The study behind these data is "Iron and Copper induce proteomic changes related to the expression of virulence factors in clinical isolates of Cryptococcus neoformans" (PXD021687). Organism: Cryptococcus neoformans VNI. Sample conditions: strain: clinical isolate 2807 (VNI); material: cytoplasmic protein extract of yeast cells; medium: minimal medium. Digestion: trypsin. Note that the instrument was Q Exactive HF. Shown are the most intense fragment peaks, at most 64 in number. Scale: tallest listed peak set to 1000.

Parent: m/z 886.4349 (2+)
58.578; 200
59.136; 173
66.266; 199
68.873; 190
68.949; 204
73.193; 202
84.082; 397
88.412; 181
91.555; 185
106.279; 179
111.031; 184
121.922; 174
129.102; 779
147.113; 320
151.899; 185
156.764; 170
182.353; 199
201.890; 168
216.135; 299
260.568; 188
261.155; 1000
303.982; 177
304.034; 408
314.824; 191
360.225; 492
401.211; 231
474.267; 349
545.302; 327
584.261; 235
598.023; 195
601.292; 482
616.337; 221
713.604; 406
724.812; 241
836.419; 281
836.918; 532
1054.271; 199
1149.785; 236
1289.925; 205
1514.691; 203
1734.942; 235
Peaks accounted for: 147.113 -> y1, 261.155 -> y2, 360.225 -> y3, 474.267 -> y4, 545.302 -> y5, 616.337 -> y6, 216.135 -> b2, 401.211 -> b4, 601.292 -> b6, 129.102 -> y1-H2O, 584.261 -> b6-NH3, 84.082 -> imm. K-NH3
Suggested sequence: KSGQAEGFSYTAANVNK (99%)
PTMs: none
Monoisotopic mass: 1770.8537 Da
Precursor error: +0.9 ppm
Protein: Cytochrome c (CNAG_00716, J9VHI6)
Residues: 47-63
Taxon: Cryptococcus neoformans